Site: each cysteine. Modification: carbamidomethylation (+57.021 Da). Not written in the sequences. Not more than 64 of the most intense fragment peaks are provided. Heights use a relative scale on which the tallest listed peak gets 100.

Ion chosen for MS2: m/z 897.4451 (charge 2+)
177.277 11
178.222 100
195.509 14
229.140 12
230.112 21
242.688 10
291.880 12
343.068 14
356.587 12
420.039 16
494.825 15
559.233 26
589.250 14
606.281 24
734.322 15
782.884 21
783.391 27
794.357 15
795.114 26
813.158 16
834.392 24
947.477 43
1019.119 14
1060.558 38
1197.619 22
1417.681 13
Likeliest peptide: TQFGYHLLEVTSRQD [0.99]
PTMs: none; Molecular formula: C79H120N22O26; Error: +0.7 ppm; Share of listed intensity explained: 43%; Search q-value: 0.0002; Order not shown by the fragments: T1-Q2, F3-Y5, E9-V10, T11-D15
Explained peaks:
b2: 230.112
y5-NH3: 589.250
y5: 606.281
b6: 734.322
y13^2+: 782.884
y13^2+ 13C: 783.391
y7: 834.392
y8: 947.477
y9: 1060.558
y10: 1197.619

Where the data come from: Proteolysis was carried out with trypsin. Acquisition: HCD on Orbitrap Fusion Lumos.